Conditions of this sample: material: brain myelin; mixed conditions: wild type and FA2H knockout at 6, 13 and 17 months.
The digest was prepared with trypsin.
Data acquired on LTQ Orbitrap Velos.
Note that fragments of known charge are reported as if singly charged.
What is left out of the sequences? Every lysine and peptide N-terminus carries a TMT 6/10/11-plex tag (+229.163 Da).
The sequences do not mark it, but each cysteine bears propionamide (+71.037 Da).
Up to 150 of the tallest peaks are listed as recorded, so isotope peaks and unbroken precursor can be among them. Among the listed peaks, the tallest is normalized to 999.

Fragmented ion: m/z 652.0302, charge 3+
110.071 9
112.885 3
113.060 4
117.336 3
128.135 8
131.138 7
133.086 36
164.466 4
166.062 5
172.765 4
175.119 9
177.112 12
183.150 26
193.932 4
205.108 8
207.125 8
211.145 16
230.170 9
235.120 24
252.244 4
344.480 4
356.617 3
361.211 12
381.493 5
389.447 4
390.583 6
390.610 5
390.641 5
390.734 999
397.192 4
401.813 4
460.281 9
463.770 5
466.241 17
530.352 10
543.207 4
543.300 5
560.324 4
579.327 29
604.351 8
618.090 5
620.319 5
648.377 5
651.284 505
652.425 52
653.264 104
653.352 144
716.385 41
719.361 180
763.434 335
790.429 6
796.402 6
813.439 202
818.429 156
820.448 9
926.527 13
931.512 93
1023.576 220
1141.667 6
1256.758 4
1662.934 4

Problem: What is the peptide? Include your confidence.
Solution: MVGSDVIPLPHIYGAR - 99%

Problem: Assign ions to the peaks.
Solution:
110.071 H immonium
128.135 tag reporter
131.138 tag reporter
175.119 y1
230.170 whole tag
361.211 b1
460.281 b2
463.770 y8++
466.241 y4
560.324 y10-NH3++
579.327 y5
716.385 y6
719.361 b5
813.439 y7
818.429 b6
926.527 y8
931.512 b7
1023.576 y9

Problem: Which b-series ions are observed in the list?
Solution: b1, b2, b5, b6 and b7.

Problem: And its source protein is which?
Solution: Endosomal transmembrane epsin interactor 1 (Entrep1, Q4FZH1), residues 166 to 181.

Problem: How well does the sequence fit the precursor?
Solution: The theoretical m/z is 652.0309, which gives an error of -1.1 ppm.

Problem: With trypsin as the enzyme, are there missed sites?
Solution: No missed sites.